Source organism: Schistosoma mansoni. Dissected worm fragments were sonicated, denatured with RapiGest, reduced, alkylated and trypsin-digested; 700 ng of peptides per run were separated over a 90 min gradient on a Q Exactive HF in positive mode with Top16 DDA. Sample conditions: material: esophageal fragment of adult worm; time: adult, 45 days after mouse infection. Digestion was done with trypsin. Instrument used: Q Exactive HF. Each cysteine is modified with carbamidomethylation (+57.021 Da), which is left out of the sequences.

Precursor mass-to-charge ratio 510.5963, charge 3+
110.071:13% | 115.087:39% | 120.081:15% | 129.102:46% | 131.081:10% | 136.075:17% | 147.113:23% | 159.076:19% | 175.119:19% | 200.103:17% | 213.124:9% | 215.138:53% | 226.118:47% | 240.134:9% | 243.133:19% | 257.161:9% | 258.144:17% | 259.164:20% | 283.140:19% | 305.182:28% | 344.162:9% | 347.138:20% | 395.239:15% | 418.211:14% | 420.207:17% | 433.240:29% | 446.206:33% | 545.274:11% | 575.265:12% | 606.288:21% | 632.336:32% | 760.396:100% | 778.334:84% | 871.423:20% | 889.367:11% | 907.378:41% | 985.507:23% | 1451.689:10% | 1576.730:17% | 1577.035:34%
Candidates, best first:
1. TGMGVVPQGAAQSAQK (almost certain)
PTMs: none
Theoretical neutral mass: 1528.7668 Da
Intensity explained: 44%
Cleavages seen: 8 of 15
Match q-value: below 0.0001
Protein's organism: Schistosoma mansoni
Peak assignments: [(129.102, "y_1-H2O"), (131.081, "a_2"), (147.113, "y_1"), (159.076, "b_2"), (200.103, "GAA internal"), (257.161, "y_2-H2O"), (258.144, "y_2-NH3"), (283.140, "PQG internal"), (347.138, "b_4"), (418.211, "a_5"), (433.240, "y_4"), (446.206, "b_5"), (545.274, "b_6"), (632.336, "y_6"), (760.396, "y_8"), (871.423, "y_9-NH3"), (985.507, "y_10")]
Probably co-isolated: LEGDWDASK (2+, m/z 510.73): b_2 243.133, y_3 305.182, y_4 420.207, y_5 606.288, y_7 778.334, y_8 907.378